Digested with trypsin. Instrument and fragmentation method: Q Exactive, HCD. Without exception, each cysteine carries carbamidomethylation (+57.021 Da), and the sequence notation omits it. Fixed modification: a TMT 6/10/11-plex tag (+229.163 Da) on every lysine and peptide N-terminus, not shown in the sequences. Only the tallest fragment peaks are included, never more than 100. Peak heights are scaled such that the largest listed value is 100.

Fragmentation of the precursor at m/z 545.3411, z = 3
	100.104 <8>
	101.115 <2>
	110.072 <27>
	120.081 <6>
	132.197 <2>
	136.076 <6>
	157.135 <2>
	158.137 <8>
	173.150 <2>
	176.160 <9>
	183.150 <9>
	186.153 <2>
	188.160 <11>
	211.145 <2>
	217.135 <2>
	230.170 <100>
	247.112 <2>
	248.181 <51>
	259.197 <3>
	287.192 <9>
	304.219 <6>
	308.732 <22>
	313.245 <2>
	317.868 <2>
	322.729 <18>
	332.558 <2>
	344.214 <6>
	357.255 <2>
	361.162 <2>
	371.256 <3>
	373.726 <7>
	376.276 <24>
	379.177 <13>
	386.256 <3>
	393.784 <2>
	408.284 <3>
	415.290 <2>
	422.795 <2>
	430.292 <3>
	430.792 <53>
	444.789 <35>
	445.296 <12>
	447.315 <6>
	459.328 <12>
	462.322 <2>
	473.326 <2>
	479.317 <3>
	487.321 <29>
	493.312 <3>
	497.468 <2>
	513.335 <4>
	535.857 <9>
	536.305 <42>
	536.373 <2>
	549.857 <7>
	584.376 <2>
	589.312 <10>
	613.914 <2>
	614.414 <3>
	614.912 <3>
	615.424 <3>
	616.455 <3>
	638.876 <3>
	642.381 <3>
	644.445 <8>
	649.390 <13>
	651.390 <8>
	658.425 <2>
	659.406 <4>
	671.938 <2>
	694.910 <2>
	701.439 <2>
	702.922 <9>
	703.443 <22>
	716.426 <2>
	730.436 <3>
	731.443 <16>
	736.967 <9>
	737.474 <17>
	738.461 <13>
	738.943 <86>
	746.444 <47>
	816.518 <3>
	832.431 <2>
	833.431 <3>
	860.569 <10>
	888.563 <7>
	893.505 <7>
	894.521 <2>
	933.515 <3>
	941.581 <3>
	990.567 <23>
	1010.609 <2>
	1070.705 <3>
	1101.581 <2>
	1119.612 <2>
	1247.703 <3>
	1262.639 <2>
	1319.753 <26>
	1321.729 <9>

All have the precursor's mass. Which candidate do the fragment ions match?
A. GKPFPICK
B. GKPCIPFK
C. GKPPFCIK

It's A: GKPFPICK. Matching the b and y ions to the spectrum gives 15 for A, 7 for B and 9 for C.

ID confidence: near certain, 99%
Assigned peaks: 376.276: y1; 536.305: y2; 649.390: y3; 746.444: y4; 373.726: y4^2; 893.505: y5; 990.567: y6; 287.192: b1; 644.445: b2; 322.729: b2^2; 371.256: b3^2; 888.563: b4; 444.789: b4^2; 493.312: b5^2; 549.857: b6^2; 259.197: a1; 616.455: a2; 120.081: immonium F; 230.170: tag ion